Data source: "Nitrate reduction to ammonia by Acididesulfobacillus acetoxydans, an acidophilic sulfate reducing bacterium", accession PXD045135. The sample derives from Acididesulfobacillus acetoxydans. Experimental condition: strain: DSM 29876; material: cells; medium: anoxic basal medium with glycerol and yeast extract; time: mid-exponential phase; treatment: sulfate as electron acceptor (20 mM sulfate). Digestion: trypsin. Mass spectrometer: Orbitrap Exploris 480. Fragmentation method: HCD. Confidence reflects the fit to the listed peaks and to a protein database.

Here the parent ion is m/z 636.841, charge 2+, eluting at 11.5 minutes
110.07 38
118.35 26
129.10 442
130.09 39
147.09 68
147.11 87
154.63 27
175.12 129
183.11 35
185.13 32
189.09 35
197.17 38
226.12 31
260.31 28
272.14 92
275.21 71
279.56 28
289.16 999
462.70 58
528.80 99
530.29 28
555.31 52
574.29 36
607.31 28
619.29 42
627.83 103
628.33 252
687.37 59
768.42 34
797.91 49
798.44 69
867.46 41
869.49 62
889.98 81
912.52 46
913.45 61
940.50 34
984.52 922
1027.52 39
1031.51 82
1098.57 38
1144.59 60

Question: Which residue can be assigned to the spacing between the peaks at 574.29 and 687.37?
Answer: The two peaks differ by 113.08; this matches leucine or isoleucine (L/I), residue mass 113.08.

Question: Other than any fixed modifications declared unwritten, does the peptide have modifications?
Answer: No, none to report.

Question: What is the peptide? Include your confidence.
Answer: SEVNRLVADNR [almost certain]

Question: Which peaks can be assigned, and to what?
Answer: {"175.12": "y1", "189.09": "a2", "272.14": "y2-NH3", "289.16": "y2", "528.80": "y9^2+", "574.29": "y5", "627.83": "precursor-H2O^2+", "628.33": "precursor-NH3^2+", "687.37": "y6", "798.44": "b7", "869.49": "b8", "940.50": "y8-NH3", "984.52": "b9", "1098.57": "b10"}

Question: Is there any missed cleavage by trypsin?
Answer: The missed-cleavage count is 1, with no cut after R5.

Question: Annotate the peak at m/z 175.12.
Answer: The peak at m/z 175.12 is the ion y1, which here means the last residue (R), charge 1+.

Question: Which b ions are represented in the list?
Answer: b7, b8, b9 and b10.